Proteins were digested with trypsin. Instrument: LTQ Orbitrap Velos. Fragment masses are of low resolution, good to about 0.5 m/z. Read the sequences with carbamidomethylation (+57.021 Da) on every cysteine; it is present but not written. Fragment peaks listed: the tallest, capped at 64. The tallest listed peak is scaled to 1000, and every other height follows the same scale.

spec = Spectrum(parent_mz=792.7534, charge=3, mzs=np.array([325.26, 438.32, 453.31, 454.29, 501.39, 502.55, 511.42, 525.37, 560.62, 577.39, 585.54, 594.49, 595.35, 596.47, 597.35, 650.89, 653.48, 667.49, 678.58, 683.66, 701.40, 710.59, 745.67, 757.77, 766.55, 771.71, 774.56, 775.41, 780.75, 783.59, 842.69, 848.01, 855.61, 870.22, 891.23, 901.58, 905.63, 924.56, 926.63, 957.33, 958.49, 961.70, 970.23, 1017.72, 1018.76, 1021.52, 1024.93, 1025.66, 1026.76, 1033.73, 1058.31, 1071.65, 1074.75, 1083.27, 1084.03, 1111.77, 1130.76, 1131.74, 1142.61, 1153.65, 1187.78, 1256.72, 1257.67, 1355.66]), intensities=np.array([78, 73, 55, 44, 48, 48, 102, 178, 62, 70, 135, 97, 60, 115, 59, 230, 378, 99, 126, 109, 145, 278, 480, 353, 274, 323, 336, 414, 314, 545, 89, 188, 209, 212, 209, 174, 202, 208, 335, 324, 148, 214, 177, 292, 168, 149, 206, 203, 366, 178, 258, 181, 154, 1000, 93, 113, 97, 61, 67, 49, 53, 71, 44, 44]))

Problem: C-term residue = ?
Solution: K, that is, lysine.

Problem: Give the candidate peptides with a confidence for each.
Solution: {"HLVM(+15.99)GDIPAAVNAFQEAASLLGK(+8.01)": "very strong"}

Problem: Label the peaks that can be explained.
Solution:
mz,ion
325.26,y3+
438.32,y4+
511.42,b10++
525.37,y5+
560.62,b11++
596.47,y6+
597.35,y6+ iso1
653.48,b13++
667.49,y7+
678.58,y13++
855.61,b16++
891.23,b17++
924.56,y9+
926.63,b18++
970.23,b19++
1017.72,b20-H2O++
1021.52,b10+
1026.76,b20++
1071.65,y10+
1083.27,b21++
1111.77,b22++
1142.61,y11+
1256.72,y12+
1257.67,y12+ iso1
1355.66,y13+

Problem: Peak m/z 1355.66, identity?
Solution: Assignment for m/z 1355.66: y13+, i.e. the last 13 residues (VNAFQEAASLLGK), charge 1+.

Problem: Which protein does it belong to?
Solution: Nuclear autoantigenic sperm protein (NASP, P49321), residues 53 to 75.